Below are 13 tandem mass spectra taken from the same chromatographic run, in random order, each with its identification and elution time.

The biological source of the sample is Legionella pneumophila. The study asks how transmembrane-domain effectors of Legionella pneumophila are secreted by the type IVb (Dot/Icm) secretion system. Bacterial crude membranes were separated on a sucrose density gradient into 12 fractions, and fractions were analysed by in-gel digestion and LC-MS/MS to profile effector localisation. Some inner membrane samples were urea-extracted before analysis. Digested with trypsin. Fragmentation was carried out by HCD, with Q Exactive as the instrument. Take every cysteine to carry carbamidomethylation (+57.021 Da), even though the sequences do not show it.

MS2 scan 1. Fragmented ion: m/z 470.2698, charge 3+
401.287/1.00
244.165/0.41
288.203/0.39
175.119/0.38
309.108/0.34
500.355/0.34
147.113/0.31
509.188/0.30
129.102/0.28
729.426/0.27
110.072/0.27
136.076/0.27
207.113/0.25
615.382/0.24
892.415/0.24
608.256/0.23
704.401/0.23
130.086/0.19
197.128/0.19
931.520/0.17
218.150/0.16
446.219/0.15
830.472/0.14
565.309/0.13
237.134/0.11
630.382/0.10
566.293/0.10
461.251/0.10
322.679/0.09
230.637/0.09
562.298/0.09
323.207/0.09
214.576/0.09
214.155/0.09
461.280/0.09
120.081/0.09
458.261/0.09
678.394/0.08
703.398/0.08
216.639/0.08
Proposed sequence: QLVHTTNDVLLR, firm, 99%
Peak identities:
401.287/1.00 (y3)
244.165/0.41 (?)
288.203/0.39 (y2)
175.119/0.38 (y1)
309.108/0.34 (?)
500.355/0.34 (y4)
147.113/0.31 (?)
509.188/0.30 (?)
129.102/0.28 (?)
729.426/0.27 (y6)
110.072/0.27 (Imm-H)
136.076/0.27 (?)
207.113/0.25 (?)
615.382/0.24 (y5)
892.415/0.24 (b8-NH3)
608.256/0.23 (?)
704.401/0.23 (?)
130.086/0.19 (?)
197.128/0.19 (?)
931.520/0.17 (y8)
218.150/0.16 (?)
446.219/0.15 (b8-H2O 2+)
830.472/0.14 (y7)
565.309/0.13 (?)
237.134/0.11 (int. VH)
630.382/0.10 (?)
566.293/0.10 (?)
461.251/0.10 (b4-NH3)
322.679/0.09 (?)
230.637/0.09 (b4-H2O 2+)
562.298/0.09 (b5-NH3)
323.207/0.09 (b3-H2O)
214.576/0.09 (?)
214.155/0.09 (a2)
461.280/0.09 (?)
120.081/0.09 (?)
458.261/0.09 (?)
678.394/0.08 (?)
703.398/0.08 (?)
216.639/0.08 (?)
RT: 22.1 min

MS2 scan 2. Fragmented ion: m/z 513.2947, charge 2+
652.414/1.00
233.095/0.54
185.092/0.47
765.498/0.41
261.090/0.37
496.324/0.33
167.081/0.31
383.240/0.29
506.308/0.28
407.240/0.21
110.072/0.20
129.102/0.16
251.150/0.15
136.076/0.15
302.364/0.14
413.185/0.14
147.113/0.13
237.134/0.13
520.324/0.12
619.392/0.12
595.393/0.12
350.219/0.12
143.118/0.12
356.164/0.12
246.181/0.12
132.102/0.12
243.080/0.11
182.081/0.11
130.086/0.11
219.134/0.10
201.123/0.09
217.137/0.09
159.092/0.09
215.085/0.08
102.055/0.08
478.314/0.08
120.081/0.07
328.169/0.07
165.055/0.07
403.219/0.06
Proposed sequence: EMIGVIHVK, firm, 99%
Peak identities:
652.414/1.00 (y6)
233.095/0.54 (a2)
185.092/0.47 (?)
765.498/0.41 (y7)
261.090/0.37 (b2)
496.324/0.33 (y4)
167.081/0.31 (?)
383.240/0.29 (y3)
506.308/0.28 (?)
407.240/0.21 (int. GVIH)
110.072/0.20 (Imm-H)
129.102/0.16 (y1-H2O)
251.150/0.15 (int. IH)
136.076/0.15 (?)
302.364/0.14 (?)
413.185/0.14 (b4-H2O)
147.113/0.13 (y1)
237.134/0.13 (int. HV)
520.324/0.12 (?)
619.392/0.12 (?)
595.393/0.12 (y5)
350.219/0.12 (int. VIH)
143.118/0.12 (?)
356.164/0.12 (b3-H2O)
246.181/0.12 (y2)
132.102/0.12 (?)
243.080/0.11 (b2-H2O)
182.081/0.11 (?)
130.086/0.11 (y1-NH3)
219.134/0.10 (?)
201.123/0.09 (?)
217.137/0.09 (?)
159.092/0.09 (?)
215.085/0.08 (?)
102.055/0.08 (a1)
478.314/0.08 (y4-H2O)
120.081/0.07 (?)
328.169/0.07 (?)
165.055/0.07 (?)
403.219/0.06 (?)
RT: 22.9 min

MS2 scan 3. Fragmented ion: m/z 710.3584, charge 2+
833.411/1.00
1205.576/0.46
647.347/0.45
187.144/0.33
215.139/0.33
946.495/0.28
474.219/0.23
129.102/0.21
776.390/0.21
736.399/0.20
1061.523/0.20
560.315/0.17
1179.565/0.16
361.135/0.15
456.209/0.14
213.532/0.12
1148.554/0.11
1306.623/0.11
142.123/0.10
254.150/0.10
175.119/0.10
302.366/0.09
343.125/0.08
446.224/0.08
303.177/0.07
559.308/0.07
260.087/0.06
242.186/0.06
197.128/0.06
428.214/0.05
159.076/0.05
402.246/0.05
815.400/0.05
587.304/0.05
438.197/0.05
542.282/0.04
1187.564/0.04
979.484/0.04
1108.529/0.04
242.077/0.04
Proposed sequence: ITGSDLGESGTVQR, firm, 99%
Peak identities:
833.411/1.00 (y8)
1205.576/0.46 (y12)
647.347/0.45 (y6)
187.144/0.33 (a2)
215.139/0.33 (b2)
946.495/0.28 (y9)
474.219/0.23 (b5)
129.102/0.21 (?)
776.390/0.21 (y7)
736.399/0.20 (?)
1061.523/0.20 (y10)
560.315/0.17 (y5)
1179.565/0.16 (?)
361.135/0.15 (int. TGSD)
456.209/0.14 (b5-H2O)
213.532/0.12 (?)
1148.554/0.11 (y11)
1306.623/0.11 (y13)
142.123/0.10 (?)
254.150/0.10 (b3-H2O)
175.119/0.10 (y1)
302.366/0.09 (?)
343.125/0.08 (?)
446.224/0.08 (a5)
303.177/0.07 (y2)
559.308/0.07 (a6)
260.087/0.06 (int. GSD)
242.186/0.06 (?)
197.128/0.06 (b2-H2O)
428.214/0.05 (?)
159.076/0.05 (int. TG)
402.246/0.05 (y3)
815.400/0.05 (y8-H2O)
587.304/0.05 (b6)
438.197/0.05 (?)
542.282/0.04 (?)
1187.564/0.04 (y12-H2O)
979.484/0.04 (?)
1108.529/0.04 (?)
242.077/0.04 (int. GSD-H2O)
Probable co-eluting peptide: LKAEQDPSITYR [z=2] - b2 242.186, y6 736.399, y8 979.484, y9 1108.529, y10 1179.565
RT: 15.3 min

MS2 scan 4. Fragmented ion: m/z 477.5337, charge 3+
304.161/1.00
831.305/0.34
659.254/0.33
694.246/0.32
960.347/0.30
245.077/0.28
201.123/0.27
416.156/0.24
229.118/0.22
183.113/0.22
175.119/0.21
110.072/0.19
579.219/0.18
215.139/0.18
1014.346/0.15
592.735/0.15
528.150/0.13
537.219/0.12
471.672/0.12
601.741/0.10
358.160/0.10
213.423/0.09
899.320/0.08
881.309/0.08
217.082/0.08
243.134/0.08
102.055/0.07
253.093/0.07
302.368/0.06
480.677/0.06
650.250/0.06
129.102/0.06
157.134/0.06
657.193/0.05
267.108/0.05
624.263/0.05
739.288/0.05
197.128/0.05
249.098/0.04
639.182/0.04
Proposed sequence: LDEIEHDCDER, firm, 99%
Peak identities:
304.161/1.00 (y2)
831.305/0.34 (y6)
659.254/0.33 (y10 2+)
694.246/0.32 (y5)
960.347/0.30 (y7)
245.077/0.28 (int. DE)
201.123/0.27 (a2)
416.156/0.24 (y6 2+)
229.118/0.22 (b2)
183.113/0.22 (?)
175.119/0.21 (y1)
110.072/0.19 (Imm-H)
579.219/0.18 (y4)
215.139/0.18 (int. EI-CO)
1014.346/0.15 (?)
592.735/0.15 (y9-H2O 2+)
528.150/0.13 (int. HDCD)
537.219/0.12 (y8 2+)
471.672/0.12 (y7-H2O 2+)
601.741/0.10 (y9 2+)
358.160/0.10 (b3)
213.423/0.09 (?)
899.320/0.08 (?)
881.309/0.08 (?)
217.082/0.08 (int. DE-CO)
243.134/0.08 (int. EI)
102.055/0.07 (Imm-E)
253.093/0.07 (int. HD)
302.368/0.06 (?)
480.677/0.06 (y7 2+)
650.250/0.06 (y10-H2O 2+)
129.102/0.06 (?)
157.134/0.06 (?)
657.193/0.05 (?)
267.108/0.05 (int. EH)
624.263/0.05 (?)
739.288/0.05 (?)
197.128/0.05 (?)
249.098/0.04 (int. EH-H2O)
639.182/0.04 (?)
RT: 11.1 min

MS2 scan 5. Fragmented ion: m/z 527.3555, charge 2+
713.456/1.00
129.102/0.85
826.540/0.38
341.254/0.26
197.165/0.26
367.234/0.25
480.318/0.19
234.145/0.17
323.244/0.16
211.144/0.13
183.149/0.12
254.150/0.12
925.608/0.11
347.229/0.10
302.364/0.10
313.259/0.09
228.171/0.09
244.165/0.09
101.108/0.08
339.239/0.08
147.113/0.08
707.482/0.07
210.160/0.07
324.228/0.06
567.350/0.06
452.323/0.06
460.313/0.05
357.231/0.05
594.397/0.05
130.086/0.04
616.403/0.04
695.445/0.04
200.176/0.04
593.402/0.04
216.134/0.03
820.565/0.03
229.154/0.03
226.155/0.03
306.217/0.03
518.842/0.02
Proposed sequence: KVIPGVIISK, firm, 99%
Peak identities:
713.456/1.00 (y7)
129.102/0.85 (y1-H2O)
826.540/0.38 (y8)
341.254/0.26 (b3)
197.165/0.26 (?)
367.234/0.25 (int. VIPG)
480.318/0.19 (int. PGVII)
234.145/0.17 (y2)
323.244/0.16 (b3-H2O)
211.144/0.13 (b2-NH3)
183.149/0.12 (?)
254.150/0.12 (int. PGV)
925.608/0.11 (y9)
347.229/0.10 (y3)
302.364/0.10 (?)
313.259/0.09 (a3)
228.171/0.09 (b2)
244.165/0.09 (?)
101.108/0.08 (a1)
339.239/0.08 (?)
147.113/0.08 (y1)
707.482/0.07 (b7)
210.160/0.07 (b2-H2O)
324.228/0.06 (b3-NH3)
567.350/0.06 (int. PGVIIS)
452.323/0.06 (?)
460.313/0.05 (y4)
357.231/0.05 (y7 2+)
594.397/0.05 (b6)
130.086/0.04 (y1-NH3)
616.403/0.04 (y6)
695.445/0.04 (y7-H2O)
200.176/0.04 (a2)
593.402/0.04 (?)
216.134/0.03 (y2-H2O)
820.565/0.03 (b8)
229.154/0.03 (?)
226.155/0.03 (?)
306.217/0.03 (?)
518.842/0.02 (precursor-NH3 2+)
RT: 20.5 min

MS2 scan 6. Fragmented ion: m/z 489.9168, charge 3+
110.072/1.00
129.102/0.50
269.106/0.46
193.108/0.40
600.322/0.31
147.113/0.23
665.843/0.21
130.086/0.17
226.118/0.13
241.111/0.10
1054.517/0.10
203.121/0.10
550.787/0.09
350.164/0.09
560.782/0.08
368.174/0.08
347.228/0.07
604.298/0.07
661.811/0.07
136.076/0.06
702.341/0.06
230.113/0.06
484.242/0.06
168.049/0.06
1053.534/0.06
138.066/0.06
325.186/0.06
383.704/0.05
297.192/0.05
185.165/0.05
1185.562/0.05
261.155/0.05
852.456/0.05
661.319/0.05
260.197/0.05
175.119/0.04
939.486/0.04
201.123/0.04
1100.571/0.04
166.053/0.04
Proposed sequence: HMVIERPEQSNK, firm, 99%
Peak identities:
110.072/1.00 (Imm-H)
129.102/0.50 (y1-H2O)
269.106/0.46 (b2)
193.108/0.40 (?)
600.322/0.31 (y10 2+)
147.113/0.23 (y1)
665.843/0.21 (y11 2+)
130.086/0.17 (y1-NH3)
226.118/0.13 (?)
241.111/0.10 (a2)
1054.517/0.10 (?)
203.121/0.10 (?)
550.787/0.09 (y9 2+)
350.164/0.09 (b3-H2O)
560.782/0.08 (b9 2+)
368.174/0.08 (b3)
347.228/0.07 (?)
604.298/0.07 (b10 2+)
661.811/0.07 (?)
136.076/0.06 (?)
702.341/0.06 (y6)
230.113/0.06 (y4-NH3 2+)
484.242/0.06 (precursor-NH3 3+)
168.049/0.06 (?)
1053.534/0.06 (?)
138.066/0.06 (?)
325.186/0.06 (?)
383.704/0.05 (b6 2+)
297.192/0.05 (?)
185.165/0.05 (?)
1185.562/0.05 (?)
261.155/0.05 (y2)
852.456/0.05 (?)
661.319/0.05 (b11 2+)
260.197/0.05 (?)
175.119/0.04 (?)
939.486/0.04 (?)
201.123/0.04 (?)
1100.571/0.04 (y9)
166.053/0.04 (?)
RT: 10.2 min

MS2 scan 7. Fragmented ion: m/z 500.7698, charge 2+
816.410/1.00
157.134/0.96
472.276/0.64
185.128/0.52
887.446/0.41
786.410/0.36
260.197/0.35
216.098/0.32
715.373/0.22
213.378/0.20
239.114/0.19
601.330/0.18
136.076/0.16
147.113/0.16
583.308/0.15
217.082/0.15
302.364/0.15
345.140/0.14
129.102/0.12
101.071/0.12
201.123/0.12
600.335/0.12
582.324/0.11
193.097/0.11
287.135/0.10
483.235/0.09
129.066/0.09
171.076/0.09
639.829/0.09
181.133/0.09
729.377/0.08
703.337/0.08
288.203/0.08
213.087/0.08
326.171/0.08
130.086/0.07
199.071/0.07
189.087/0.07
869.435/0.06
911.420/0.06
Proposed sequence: LASEQPDIK, firm, 99%
Peak identities:
816.410/1.00 (y7)
157.134/0.96 (a2)
472.276/0.64 (y4)
185.128/0.52 (b2)
887.446/0.41 (y8)
786.410/0.36 (?)
260.197/0.35 (y2)
216.098/0.32 (?)
715.373/0.22 (?)
213.378/0.20 (?)
239.114/0.19 (?)
601.330/0.18 (?)
136.076/0.16 (?)
147.113/0.16 (y1)
583.308/0.15 (y5-NH3)
217.082/0.15 (int. SE)
302.364/0.15 (?)
345.140/0.14 (int. SEQ)
129.102/0.12 (y1-H2O)
101.071/0.12 (Imm-Q)
201.123/0.12 (?)
600.335/0.12 (y5)
582.324/0.11 (y5-H2O)
193.097/0.11 (?)
287.135/0.10 (?)
483.235/0.09 (?)
129.066/0.09 (?)
171.076/0.09 (?)
639.829/0.09 (?)
181.133/0.09 (?)
729.377/0.08 (y6)
703.337/0.08 (?)
288.203/0.08 (?)
213.087/0.08 (int. PD)
326.171/0.08 (int. PDI)
130.086/0.07 (y1-NH3)
199.071/0.07 (int. SE-H2O)
189.087/0.07 (int. SE-CO)
869.435/0.06 (y8-H2O)
911.420/0.06 (?)
RT: 12.9 min

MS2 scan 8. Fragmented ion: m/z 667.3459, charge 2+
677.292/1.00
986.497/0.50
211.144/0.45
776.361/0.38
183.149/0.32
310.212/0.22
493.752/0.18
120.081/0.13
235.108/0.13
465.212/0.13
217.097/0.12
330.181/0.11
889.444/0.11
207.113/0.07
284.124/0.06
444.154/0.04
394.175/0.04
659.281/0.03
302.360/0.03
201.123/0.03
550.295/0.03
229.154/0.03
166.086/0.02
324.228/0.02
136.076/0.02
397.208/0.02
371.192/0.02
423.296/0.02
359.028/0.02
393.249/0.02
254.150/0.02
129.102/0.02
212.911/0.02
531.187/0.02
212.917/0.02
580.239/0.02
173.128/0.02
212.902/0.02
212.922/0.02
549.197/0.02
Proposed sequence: FSLPIVPDACSK, firm, 99%
Peak identities:
677.292/1.00 (y6)
986.497/0.50 (y9)
211.144/0.45 (int. LP)
776.361/0.38 (y7)
183.149/0.32 (int. LP-CO)
310.212/0.22 (int. PIV)
493.752/0.18 (y9 2+)
120.081/0.13 (Imm-F)
235.108/0.13 (b2)
465.212/0.13 (y4)
217.097/0.12 (b2-H2O)
330.181/0.11 (b3-H2O)
889.444/0.11 (y8)
207.113/0.07 (a2)
284.124/0.06 (int. PDA)
444.154/0.04 (int. PDAC)
394.175/0.04 (y3)
659.281/0.03 (y6-H2O)
302.360/0.03 (?)
201.123/0.03 (int. SL)
550.295/0.03 (y10 2+)
229.154/0.03 (?)
166.086/0.02 (?)
324.228/0.02 (int. LPI)
136.076/0.02 (?)
397.208/0.02 (?)
371.192/0.02 (?)
423.296/0.02 (int. LPIV)
359.028/0.02 (?)
393.249/0.02 (?)
254.150/0.02 (?)
129.102/0.02 (y1-H2O)
212.911/0.02 (?)
531.187/0.02 (int. PDACS)
212.917/0.02 (?)
580.239/0.02 (y5)
173.128/0.02 (int. SL-CO)
212.902/0.02 (?)
212.922/0.02 (?)
549.197/0.02 (?)
RT: 37.5 min

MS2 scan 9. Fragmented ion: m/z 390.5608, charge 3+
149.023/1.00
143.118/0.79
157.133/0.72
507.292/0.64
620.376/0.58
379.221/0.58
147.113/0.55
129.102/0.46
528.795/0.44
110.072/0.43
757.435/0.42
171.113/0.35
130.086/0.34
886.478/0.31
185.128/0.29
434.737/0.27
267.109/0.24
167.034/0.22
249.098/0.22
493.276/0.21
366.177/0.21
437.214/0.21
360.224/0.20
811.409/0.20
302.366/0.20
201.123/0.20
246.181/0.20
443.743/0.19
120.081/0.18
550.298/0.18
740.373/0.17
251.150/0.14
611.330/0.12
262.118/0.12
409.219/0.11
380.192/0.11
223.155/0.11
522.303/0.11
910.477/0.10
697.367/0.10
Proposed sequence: LAVEHIFNVK, firm, 99%
Peak identities:
149.023/1.00 (?)
143.118/0.79 (int. AV-CO)
157.133/0.72 (a2)
507.292/0.64 (y4)
620.376/0.58 (y5)
379.221/0.58 (y6 2+)
147.113/0.55 (y1)
129.102/0.46 (y1-H2O)
528.795/0.44 (y9 2+)
110.072/0.43 (Imm-H)
757.435/0.42 (y6)
171.113/0.35 (int. AV)
130.086/0.34 (y1-NH3)
886.478/0.31 (y7)
185.128/0.29 (b2)
434.737/0.27 (y7-H2O 2+)
267.109/0.24 (int. EH)
167.034/0.22 (?)
249.098/0.22 (int. EH-H2O)
493.276/0.21 (y8 2+)
366.177/0.21 (int. VEH)
437.214/0.21 (int. AVEH)
360.224/0.20 (y3)
811.409/0.20 (?)
302.366/0.20 (?)
201.123/0.20 (?)
246.181/0.20 (y2)
443.743/0.19 (y7 2+)
120.081/0.18 (Imm-F)
550.298/0.18 (b5)
740.373/0.17 (?)
251.150/0.14 (int. HI)
611.330/0.12 (?)
262.118/0.12 (int. FN)
409.219/0.11 (?)
380.192/0.11 (int. EHI)
223.155/0.11 (int. HI-CO)
522.303/0.11 (a5)
910.477/0.10 (?)
697.367/0.10 (?)
RT: 28.6 min

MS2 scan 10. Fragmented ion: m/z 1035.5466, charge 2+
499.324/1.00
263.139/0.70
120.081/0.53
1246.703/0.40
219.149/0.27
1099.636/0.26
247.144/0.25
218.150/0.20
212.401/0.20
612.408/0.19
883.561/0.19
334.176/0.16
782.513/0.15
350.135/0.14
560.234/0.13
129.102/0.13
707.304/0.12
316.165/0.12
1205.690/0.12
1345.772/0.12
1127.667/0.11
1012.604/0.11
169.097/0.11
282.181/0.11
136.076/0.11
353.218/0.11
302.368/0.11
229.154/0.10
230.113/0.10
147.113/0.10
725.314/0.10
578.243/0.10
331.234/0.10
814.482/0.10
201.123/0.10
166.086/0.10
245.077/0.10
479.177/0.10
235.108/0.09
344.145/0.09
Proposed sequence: FVSFDEVFSETGLLPAIAK, firm, 99%
Peak identities:
499.324/1.00 (y5)
263.139/0.70 (?)
120.081/0.53 (Imm-F)
1246.703/0.40 (y12)
219.149/0.27 (a2)
1099.636/0.26 (y11)
247.144/0.25 (b2)
218.150/0.20 (y2)
212.401/0.20 (?)
612.408/0.19 (y6)
883.561/0.19 (y9)
334.176/0.16 (b3)
782.513/0.15 (y8)
350.135/0.14 (int. SFD)
560.234/0.13 (?)
129.102/0.13 (y1-H2O)
707.304/0.12 (b6-H2O)
316.165/0.12 (b3-H2O)
1205.690/0.12 (?)
1345.772/0.12 (y13)
1127.667/0.11 (?)
1012.604/0.11 (y10)
169.097/0.11 (int. PA)
282.181/0.11 (int. LPA)
136.076/0.11 (?)
353.218/0.11 (int. PAIA)
302.368/0.11 (?)
229.154/0.10 (?)
230.113/0.10 (?)
147.113/0.10 (y1)
725.314/0.10 (b6)
578.243/0.10 (?)
331.234/0.10 (y3)
814.482/0.10 (?)
201.123/0.10 (y2-NH3)
166.086/0.10 (?)
245.077/0.10 (int. DE)
479.177/0.10 (int. SFDE)
235.108/0.09 (int. SF)
344.145/0.09 (int. DEV)
RT: 50.3 min

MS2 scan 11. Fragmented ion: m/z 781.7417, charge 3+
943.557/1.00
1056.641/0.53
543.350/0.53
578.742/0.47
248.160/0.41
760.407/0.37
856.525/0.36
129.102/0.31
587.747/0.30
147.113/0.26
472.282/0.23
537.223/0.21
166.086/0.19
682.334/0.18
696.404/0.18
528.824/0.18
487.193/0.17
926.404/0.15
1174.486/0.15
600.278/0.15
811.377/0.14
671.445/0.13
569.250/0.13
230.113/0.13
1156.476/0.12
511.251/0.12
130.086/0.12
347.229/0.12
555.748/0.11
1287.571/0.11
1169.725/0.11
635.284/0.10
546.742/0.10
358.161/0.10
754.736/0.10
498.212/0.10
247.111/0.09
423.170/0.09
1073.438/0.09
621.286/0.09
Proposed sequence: VM[Oxidation]NHAIEDM[Oxidation]TLISGQKPVVTK, firm, 99%
Peak identities:
943.557/1.00 (y9)
1056.641/0.53 (y10)
543.350/0.53 (y5)
578.742/0.47 (b10-H2O 2+)
248.160/0.41 (y2)
760.407/0.37 (precursor-CH4SO 3+)
856.525/0.36 (y8)
129.102/0.31 (y1-H2O)
587.747/0.30 (b10 2+)
147.113/0.26 (y1)
472.282/0.23 (y9 2+)
537.223/0.21 (b9 2+)
166.086/0.19 (?)
682.334/0.18 (b6)
696.404/0.18 (?)
528.824/0.18 (y10 2+)
487.193/0.17 (?)
926.404/0.15 (b8)
1174.486/0.15 (b10)
600.278/0.15 (?)
811.377/0.14 (b7)
671.445/0.13 (y6)
569.250/0.13 (b5)
230.113/0.13 (?)
1156.476/0.12 (b10-H2O)
511.251/0.12 (?)
130.086/0.12 (y1-NH3)
347.229/0.12 (y3)
555.748/0.11 (?)
1287.571/0.11 (b11)
1169.725/0.11 (y11)
635.284/0.10 (b11-H2O 2+)
546.742/0.10 (?)
358.161/0.10 (int. IED)
754.736/0.10 (?)
498.212/0.10 (b4)
247.111/0.09 (b2)
423.170/0.09 (?)
1073.438/0.09 (b9)
621.286/0.09 (?)
RT: 19.9 min

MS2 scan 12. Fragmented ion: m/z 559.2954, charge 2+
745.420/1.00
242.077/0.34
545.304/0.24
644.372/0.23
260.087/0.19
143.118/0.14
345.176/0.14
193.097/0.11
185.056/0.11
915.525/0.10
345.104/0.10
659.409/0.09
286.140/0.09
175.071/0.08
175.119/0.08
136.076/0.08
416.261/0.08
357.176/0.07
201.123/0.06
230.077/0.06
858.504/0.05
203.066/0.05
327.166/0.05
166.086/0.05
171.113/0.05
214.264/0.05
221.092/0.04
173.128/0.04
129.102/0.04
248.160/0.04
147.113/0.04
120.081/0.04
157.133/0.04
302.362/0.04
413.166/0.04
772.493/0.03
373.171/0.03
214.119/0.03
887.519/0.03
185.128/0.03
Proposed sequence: DSGITVEQLR, firm, 99%
Peak identities:
745.420/1.00 (y6)
242.077/0.34 (b3-H2O)
545.304/0.24 (y4)
644.372/0.23 (y5)
260.087/0.19 (b3)
143.118/0.14 (int. GI-CO)
345.176/0.14 (a4)
193.097/0.11 (?)
185.056/0.11 (b2-H2O)
915.525/0.10 (y8)
345.104/0.10 (?)
659.409/0.09 (?)
286.140/0.09 (?)
175.071/0.08 (a2)
175.119/0.08 (y1)
136.076/0.08 (?)
416.261/0.08 (y3)
357.176/0.07 (int. VEQ)
201.123/0.06 (int. TV)
230.077/0.06 (?)
858.504/0.05 (y7)
203.066/0.05 (b2)
327.166/0.05 (?)
166.086/0.05 (?)
171.113/0.05 (int. GI)
214.264/0.05 (?)
221.092/0.04 (?)
173.128/0.04 (int. TV-CO)
129.102/0.04 (?)
248.160/0.04 (?)
147.113/0.04 (?)
120.081/0.04 (?)
157.133/0.04 (?)
302.362/0.04 (?)
413.166/0.04 (?)
772.493/0.03 (?)
373.171/0.03 (b4)
214.119/0.03 (?)
887.519/0.03 (?)
185.128/0.03 (?)
RT: 23.2 min

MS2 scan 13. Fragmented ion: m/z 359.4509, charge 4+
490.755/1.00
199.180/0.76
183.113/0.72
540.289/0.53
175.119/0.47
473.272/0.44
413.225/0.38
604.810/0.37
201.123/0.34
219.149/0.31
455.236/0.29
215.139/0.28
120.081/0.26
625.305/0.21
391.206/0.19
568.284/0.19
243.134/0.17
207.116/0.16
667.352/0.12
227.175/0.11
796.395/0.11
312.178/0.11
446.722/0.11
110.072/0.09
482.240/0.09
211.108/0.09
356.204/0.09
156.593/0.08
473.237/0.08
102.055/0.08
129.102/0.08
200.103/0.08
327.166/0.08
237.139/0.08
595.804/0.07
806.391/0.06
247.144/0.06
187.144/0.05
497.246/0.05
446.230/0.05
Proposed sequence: LIEVAQRPDTHR, firm, 99%
Peak identities:
490.755/1.00 (y8 2+)
199.180/0.76 (a2)
183.113/0.72 (?)
540.289/0.53 (y9 2+)
175.119/0.47 (y1)
473.272/0.44 (?)
413.225/0.38 (y3)
604.810/0.37 (y10 2+)
201.123/0.34 (?)
219.149/0.31 (?)
455.236/0.29 (y7 2+)
215.139/0.28 (int. IE-CO)
120.081/0.26 (?)
625.305/0.21 (y5)
391.206/0.19 (y6 2+)
568.284/0.19 (?)
243.134/0.17 (int. IE)
207.116/0.16 (y3 2+)
667.352/0.12 (?)
227.175/0.11 (b2)
796.395/0.11 (?)
312.178/0.11 (y2)
446.722/0.11 (y7-NH3 2+)
110.072/0.09 (Imm-H)
482.240/0.09 (y8-NH3 2+)
211.108/0.09 (?)
356.204/0.09 (int. AQR)
156.593/0.08 (y2 2+)
473.237/0.08 (?)
102.055/0.08 (Imm-E)
129.102/0.08 (?)
200.103/0.08 (int. AQ)
327.166/0.08 (?)
237.139/0.08 (?)
595.804/0.07 (y10-H2O 2+)
806.391/0.06 (?)
247.144/0.06 (?)
187.144/0.05 (?)
497.246/0.05 (int. QRPD)
446.230/0.05 (y7-H2O 2+)
RT: 12.7 min